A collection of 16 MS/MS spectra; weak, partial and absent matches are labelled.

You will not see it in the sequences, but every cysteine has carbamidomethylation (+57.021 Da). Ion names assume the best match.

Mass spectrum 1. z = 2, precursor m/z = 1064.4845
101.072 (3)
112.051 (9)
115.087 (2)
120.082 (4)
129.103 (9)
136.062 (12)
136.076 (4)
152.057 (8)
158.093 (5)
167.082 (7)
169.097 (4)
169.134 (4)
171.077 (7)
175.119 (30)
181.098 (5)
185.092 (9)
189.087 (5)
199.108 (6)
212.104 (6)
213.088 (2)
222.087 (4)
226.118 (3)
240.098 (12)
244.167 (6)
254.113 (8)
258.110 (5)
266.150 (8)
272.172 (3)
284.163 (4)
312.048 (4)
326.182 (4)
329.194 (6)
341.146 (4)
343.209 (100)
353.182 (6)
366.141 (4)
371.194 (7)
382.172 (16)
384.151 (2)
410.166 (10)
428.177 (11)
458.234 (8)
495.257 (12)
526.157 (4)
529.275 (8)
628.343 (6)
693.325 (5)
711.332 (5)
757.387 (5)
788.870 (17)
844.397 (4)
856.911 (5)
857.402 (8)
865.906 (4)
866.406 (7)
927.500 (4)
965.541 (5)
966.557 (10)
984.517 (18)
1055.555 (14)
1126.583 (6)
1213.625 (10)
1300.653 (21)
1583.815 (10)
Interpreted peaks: -
Sequence: none found

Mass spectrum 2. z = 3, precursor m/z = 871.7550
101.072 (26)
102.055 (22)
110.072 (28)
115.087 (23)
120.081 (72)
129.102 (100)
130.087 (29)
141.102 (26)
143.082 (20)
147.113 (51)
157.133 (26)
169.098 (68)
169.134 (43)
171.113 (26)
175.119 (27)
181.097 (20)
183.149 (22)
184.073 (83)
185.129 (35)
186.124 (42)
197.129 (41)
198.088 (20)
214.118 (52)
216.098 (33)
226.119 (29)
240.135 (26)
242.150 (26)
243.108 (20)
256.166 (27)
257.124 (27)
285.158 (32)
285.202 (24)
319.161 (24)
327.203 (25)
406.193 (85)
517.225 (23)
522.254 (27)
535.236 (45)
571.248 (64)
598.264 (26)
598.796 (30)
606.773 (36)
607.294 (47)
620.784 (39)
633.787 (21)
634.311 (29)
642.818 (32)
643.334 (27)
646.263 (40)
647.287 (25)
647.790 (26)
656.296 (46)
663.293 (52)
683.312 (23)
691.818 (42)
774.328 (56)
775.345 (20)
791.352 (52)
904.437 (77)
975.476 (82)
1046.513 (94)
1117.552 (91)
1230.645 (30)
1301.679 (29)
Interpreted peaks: -
Sequence: not identified

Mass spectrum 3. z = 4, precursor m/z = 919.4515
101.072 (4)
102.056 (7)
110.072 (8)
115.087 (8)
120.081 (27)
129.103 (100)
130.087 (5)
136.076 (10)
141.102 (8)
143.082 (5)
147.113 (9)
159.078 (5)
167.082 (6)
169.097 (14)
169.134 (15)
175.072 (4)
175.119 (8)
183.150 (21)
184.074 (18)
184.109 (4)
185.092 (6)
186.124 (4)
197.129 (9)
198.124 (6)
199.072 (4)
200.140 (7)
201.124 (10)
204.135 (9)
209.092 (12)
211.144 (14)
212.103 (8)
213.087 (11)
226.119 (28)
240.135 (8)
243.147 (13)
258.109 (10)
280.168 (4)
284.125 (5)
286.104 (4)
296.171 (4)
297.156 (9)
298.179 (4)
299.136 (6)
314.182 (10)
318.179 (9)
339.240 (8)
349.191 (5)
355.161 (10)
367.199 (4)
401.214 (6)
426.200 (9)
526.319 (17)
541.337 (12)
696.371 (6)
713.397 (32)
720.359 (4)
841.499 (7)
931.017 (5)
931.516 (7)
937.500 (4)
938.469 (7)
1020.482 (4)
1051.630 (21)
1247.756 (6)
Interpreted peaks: -
Sequence: unassigned

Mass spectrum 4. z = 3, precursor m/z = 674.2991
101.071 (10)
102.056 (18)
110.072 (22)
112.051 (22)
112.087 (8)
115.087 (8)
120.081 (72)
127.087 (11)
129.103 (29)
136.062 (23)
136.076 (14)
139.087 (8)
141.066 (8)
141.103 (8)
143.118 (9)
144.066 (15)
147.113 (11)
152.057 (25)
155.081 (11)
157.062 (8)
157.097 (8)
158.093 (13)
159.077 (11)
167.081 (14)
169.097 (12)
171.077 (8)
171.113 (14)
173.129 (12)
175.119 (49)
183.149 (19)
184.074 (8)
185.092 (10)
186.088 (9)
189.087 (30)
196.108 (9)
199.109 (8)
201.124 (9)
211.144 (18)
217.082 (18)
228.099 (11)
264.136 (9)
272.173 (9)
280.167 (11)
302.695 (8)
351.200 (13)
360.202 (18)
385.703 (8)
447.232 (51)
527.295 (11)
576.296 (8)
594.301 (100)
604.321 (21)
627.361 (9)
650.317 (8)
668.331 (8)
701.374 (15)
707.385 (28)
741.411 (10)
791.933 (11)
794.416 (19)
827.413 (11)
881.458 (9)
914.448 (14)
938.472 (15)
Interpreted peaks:
175.12	y(1)
360.20	y(3)
447.23	y(4)
594.30	y(5)
707.39	y(6)
794.42	y(7)
881.46	y(8)
938.47	y(9)
217.08	b(2)
158.09	y(1)-NH3
576.30	y(5)-H2O
668.33	b(7)-H3PO4
189.09	a(2)
141.07	int TG-H2O
159.08	int TG
171.11	int TP-CO
173.13	int SL-CO
183.15	int PL-CO
186.09	int NA
199.11	int TP
201.12	int SL
211.14	int PL
102.06	imm E
112.09	imm R-NH3
120.08	imm F
Sequence: DTPLS(ph)ATSETGSSLFSNAR
P(correct): 40%
Not ruled out: DTPLSATS(ph)ETGSSLFSNAR - 25%; DTPLSAT(ph)SETGSSLFSNAR - 15%; DTPLSATSET(ph)GSSLFSNAR - 10%
The fragments leave the site open.

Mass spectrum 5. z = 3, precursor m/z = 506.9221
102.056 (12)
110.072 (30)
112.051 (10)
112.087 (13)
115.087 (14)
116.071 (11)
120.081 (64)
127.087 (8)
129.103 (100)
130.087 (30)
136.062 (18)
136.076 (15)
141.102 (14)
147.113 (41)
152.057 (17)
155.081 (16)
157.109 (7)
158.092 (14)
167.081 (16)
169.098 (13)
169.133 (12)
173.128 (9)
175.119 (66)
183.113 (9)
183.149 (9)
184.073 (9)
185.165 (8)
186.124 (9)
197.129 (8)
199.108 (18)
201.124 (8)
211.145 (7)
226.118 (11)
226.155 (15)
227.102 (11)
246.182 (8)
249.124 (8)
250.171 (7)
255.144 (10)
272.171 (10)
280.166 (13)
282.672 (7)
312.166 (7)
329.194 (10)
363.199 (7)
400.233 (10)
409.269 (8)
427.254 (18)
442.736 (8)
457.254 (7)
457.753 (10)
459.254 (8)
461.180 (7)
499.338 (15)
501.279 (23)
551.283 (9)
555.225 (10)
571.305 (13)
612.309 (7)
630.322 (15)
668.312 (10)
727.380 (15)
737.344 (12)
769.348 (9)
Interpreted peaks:
175.12	y(1)
272.17	y(2)
329.19	y(3)
400.23	y(4)
501.28	y(5)
630.32	y(6)
727.38	y(7)
211.15	b(2)
157.11	y(1)-H2O
158.09	y(1)-NH3
255.14	y(2)-NH3
312.17	y(3)-NH3
612.31	y(6)-H2O
280.17	b(3)-H3PO4
183.15	a(2)
226.12	int AGP
102.06	imm E
112.09	imm R-NH3
Sequence: LPS(ph)LTSIPETAGPR
P(correct): 45%
Not ruled out: LPSLTS(ph)IPETAGPR - 40%; LPSLT(ph)SIPETAGPR - 10%
The fragments leave the site open.

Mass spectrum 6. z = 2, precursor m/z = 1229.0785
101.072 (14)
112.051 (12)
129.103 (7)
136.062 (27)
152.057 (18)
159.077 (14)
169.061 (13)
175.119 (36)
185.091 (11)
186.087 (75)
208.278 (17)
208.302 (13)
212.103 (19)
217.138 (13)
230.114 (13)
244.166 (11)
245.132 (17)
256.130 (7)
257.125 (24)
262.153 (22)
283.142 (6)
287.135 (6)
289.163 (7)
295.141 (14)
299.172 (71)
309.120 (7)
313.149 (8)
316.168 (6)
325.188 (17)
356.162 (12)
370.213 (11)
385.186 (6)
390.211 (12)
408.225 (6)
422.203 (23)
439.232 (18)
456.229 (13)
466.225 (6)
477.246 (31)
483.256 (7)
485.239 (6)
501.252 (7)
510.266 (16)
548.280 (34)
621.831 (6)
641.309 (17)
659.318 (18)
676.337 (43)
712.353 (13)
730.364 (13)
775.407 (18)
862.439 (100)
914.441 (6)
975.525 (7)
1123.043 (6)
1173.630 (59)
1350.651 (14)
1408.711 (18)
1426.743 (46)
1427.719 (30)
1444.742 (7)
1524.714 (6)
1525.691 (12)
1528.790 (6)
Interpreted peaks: -
Sequence: no peptide assigned

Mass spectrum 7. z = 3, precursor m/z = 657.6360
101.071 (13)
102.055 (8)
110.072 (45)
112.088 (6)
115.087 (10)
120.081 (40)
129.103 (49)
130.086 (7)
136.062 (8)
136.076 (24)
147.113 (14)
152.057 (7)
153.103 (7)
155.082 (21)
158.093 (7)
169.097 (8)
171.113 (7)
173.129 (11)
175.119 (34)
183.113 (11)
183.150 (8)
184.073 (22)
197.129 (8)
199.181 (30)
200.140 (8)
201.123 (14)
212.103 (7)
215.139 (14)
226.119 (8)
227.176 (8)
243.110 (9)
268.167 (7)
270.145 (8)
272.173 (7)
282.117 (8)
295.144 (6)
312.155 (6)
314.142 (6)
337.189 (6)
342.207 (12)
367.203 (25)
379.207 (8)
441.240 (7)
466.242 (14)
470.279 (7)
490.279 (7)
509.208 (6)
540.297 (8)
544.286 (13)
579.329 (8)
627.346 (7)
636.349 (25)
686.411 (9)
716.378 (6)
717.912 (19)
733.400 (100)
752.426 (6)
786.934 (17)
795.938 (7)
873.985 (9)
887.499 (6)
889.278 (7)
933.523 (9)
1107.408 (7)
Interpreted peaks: -
Sequence: unidentified

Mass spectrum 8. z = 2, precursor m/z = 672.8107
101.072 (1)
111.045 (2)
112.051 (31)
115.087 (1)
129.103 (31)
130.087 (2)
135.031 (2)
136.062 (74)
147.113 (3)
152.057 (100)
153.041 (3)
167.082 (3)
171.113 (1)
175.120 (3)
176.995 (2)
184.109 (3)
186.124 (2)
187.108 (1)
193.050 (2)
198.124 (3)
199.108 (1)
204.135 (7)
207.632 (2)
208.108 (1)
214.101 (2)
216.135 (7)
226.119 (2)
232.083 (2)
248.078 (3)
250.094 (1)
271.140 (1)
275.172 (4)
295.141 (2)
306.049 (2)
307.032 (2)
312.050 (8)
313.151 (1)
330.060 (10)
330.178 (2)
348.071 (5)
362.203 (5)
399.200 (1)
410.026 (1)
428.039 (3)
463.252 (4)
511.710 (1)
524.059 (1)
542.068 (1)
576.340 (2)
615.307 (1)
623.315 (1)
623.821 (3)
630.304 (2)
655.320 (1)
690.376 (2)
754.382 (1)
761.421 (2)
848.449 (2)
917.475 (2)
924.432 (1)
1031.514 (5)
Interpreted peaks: -
Sequence: no confident match

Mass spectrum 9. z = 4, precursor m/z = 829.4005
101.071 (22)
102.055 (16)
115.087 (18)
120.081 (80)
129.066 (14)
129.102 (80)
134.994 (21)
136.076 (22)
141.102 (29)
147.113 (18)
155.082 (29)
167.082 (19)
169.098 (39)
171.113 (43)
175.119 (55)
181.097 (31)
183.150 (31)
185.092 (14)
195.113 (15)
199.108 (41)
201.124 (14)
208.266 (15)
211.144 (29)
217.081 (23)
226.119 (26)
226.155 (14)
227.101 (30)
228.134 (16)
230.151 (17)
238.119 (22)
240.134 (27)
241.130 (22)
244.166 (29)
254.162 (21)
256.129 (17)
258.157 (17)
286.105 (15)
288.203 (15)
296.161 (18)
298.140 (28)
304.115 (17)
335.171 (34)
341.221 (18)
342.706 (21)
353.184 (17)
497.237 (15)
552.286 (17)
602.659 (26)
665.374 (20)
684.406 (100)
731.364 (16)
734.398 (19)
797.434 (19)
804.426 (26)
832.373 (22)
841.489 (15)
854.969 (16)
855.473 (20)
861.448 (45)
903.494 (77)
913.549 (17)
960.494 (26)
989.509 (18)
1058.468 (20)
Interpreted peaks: -
Sequence: unknown

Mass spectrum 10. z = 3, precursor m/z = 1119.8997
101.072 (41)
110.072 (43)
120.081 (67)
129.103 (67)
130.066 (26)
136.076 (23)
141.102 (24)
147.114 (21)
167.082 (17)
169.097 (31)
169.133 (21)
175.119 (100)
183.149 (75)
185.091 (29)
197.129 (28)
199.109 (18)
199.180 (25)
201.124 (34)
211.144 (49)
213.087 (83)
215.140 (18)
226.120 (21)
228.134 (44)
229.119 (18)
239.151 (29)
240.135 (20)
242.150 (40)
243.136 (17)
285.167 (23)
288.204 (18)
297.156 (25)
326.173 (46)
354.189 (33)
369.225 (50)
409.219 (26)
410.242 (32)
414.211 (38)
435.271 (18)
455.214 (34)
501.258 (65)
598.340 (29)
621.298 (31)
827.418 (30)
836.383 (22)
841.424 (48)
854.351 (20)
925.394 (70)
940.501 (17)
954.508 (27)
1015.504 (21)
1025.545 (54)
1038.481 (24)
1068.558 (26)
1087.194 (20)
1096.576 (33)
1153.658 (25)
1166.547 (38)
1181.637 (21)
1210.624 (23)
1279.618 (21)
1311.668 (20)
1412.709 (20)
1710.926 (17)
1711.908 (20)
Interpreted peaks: -
Sequence: no peptide assigned

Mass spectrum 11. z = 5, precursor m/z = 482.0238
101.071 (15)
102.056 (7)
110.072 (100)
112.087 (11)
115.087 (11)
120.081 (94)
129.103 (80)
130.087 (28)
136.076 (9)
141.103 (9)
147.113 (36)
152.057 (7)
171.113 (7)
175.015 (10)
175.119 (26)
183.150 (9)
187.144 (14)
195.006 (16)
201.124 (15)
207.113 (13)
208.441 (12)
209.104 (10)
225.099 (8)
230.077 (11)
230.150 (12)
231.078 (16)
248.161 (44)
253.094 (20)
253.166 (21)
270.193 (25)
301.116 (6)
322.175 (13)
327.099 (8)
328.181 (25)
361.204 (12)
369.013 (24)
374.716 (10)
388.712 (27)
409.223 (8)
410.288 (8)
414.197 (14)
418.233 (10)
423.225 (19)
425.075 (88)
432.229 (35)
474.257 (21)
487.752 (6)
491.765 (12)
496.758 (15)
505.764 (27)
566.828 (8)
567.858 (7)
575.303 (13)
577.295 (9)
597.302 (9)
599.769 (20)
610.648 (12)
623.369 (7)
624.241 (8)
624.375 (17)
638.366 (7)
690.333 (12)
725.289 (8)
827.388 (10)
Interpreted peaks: -
Sequence: unidentified

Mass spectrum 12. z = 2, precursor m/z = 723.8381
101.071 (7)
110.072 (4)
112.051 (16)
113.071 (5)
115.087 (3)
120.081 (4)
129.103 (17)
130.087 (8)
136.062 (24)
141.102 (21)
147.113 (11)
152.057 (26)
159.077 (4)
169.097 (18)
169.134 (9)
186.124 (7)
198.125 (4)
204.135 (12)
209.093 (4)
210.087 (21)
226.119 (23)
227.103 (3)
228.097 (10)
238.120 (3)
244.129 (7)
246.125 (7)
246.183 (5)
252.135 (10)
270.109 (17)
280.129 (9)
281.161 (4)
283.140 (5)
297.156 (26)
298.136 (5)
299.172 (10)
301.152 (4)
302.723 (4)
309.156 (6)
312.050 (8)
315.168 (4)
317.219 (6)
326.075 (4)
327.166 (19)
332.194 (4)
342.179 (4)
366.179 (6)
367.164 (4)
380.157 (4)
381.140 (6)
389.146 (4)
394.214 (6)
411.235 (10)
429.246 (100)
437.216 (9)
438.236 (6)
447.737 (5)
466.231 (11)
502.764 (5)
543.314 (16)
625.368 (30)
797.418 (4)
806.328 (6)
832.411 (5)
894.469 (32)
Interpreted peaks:
147.11	y(1)
204.14	y(2)
332.19	y(3)
429.25	y(4)
625.37	y(6)
797.42	y(8)
894.47	y(9)
447.74	y(9)++
159.08	b(2)
326.08	b(3)
129.10	y(1)-H2O
130.09	y(1)-NH3
186.12	y(2)-H2O
315.17	y(3)-NH3
411.24	y(4)-H2O
502.76	y(10)-H2O++
228.10	b(3)-H3PO4
327.17	b(4)-H3PO4
270.11	int PGD
283.14	int QPG
367.16	int PGDP
466.23	int PGDPV
101.07	imm Q
Sequence: ASS(ph)VQPGDPVPQGK
P(correct): 95%
Not ruled out: nothing close

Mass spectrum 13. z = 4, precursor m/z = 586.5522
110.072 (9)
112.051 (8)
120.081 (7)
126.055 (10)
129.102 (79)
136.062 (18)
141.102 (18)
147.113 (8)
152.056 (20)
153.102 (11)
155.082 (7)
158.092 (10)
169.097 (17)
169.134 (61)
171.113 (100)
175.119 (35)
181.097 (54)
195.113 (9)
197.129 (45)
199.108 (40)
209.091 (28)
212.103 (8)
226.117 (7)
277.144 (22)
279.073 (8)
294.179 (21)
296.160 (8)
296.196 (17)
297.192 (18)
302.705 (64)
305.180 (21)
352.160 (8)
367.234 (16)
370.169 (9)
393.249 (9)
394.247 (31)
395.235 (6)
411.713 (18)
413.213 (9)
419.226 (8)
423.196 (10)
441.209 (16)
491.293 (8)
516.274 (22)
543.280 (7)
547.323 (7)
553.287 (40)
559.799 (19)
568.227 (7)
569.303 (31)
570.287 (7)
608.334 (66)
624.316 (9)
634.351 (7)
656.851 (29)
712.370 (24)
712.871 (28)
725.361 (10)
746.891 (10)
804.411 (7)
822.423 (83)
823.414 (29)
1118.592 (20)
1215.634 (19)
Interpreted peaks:
175.12	y(1)
553.29	y(5)
277.14	y(5)++
624.32	y(6)
725.36	y(7)
822.42	y(8)
411.71	y(8)++
1118.59	y(11)
559.80	y(11)++
1215.63	y(12)
608.33	y(12)++
656.85	y(13)++
199.11	b(2)
296.16	b(3)
395.24	b(4)
158.09	y(1)-NH3
352.16	y(3)-NH3
804.41	y(8)-H2O
746.89	y(15)-H3PO4++
181.10	b(2)-H2O
547.32	b(6)-H2O
634.35	b(7)-H2O
171.11	a(2)
367.23	a(4)
141.10	int PA-CO
169.10	int PA
169.13	int PV-CO
195.11	int PP
197.13	int PV
279.07	int PT(ph)
294.18	int PPV
296.20	int PVV
297.19	int PAK
393.25	int PPVV
394.25	int PPAK
491.29	int PPPAK
110.07	imm H
823.41	y(8) isotope
Sequence: TPPVVASTPT(ph)PPPAKPTAPSHGR
P(correct): 45%
Not ruled out: TPPVVAST(ph)PTPPPAKPTAPSHGR - 30%; TPPVVAS(ph)TPTPPPAKPTAPSHGR - 20%
The fragments leave the site open.

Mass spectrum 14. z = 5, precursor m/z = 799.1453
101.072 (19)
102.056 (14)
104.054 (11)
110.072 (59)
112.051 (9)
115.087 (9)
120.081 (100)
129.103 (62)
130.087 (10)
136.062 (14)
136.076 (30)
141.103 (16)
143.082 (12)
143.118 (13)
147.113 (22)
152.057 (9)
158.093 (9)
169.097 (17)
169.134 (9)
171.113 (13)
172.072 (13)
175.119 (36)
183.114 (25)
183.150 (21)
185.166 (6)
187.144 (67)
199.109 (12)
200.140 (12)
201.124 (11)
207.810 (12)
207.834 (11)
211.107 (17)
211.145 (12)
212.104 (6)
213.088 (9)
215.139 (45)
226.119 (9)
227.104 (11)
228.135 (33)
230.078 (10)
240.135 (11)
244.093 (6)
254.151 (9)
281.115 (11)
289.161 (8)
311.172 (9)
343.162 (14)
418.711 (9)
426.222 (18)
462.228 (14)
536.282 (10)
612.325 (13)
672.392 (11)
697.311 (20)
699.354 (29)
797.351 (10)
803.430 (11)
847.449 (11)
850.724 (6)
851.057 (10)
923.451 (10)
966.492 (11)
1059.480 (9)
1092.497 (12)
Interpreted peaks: -
Sequence: unassigned

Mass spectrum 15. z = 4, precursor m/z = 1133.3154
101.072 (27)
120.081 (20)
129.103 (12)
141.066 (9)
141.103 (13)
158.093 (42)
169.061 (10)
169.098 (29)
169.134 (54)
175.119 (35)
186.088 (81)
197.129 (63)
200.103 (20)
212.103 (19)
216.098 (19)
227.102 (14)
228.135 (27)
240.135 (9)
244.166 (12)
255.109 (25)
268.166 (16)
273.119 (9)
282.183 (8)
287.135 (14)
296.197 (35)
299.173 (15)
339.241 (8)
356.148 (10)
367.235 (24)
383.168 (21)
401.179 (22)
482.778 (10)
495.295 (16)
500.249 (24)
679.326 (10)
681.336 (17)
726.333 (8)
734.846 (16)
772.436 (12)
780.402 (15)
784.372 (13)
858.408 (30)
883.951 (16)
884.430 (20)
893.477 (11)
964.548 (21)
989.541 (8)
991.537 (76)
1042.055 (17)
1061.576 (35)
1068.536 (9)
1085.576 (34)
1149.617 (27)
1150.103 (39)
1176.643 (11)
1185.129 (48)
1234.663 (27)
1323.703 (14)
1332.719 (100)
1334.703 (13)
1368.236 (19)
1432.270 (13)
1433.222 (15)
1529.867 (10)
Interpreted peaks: -
Sequence: unassigned

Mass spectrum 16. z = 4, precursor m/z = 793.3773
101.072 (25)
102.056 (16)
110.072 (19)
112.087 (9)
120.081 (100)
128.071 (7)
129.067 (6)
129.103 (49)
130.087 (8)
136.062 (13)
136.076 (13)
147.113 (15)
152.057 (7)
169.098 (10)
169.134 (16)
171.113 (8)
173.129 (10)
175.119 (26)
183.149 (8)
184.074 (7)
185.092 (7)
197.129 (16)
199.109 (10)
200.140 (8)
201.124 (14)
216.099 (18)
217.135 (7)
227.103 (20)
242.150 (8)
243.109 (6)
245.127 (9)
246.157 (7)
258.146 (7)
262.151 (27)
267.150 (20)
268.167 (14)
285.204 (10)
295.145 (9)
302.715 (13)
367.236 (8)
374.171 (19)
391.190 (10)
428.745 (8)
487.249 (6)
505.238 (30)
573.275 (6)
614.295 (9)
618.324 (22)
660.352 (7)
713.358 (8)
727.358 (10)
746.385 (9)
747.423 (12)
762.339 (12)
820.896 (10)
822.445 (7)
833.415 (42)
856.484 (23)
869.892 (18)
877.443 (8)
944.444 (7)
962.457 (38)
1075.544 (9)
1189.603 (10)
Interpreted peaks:
175.12	y(1)
262.15	y(2)
391.19	y(3)
505.24	y(4)
618.32	y(5)
746.39	y(6)
833.42	y(7)
962.46	y(8)
1075.54	y(9)
285.20	b(2)
762.34	b(13)++
869.89	b(15)++
245.13	y(2)-NH3
374.17	y(3)-NH3
944.44	y(8)-H2O
713.36	b(13)-H3PO4++
820.90	b(15)-H3PO4++
877.44	b(16)-H3PO4++
101.07	imm Q
102.06	imm E
112.09	imm R-NH3
Sequence: RKS(ph)EAGEEKEDLASQIQNLESQINESR via the M+2 peak
P(correct): 98%
Not ruled out: nothing close

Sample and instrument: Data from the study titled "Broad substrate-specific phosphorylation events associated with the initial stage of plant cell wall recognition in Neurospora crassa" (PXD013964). Sample: Neurospora crassa. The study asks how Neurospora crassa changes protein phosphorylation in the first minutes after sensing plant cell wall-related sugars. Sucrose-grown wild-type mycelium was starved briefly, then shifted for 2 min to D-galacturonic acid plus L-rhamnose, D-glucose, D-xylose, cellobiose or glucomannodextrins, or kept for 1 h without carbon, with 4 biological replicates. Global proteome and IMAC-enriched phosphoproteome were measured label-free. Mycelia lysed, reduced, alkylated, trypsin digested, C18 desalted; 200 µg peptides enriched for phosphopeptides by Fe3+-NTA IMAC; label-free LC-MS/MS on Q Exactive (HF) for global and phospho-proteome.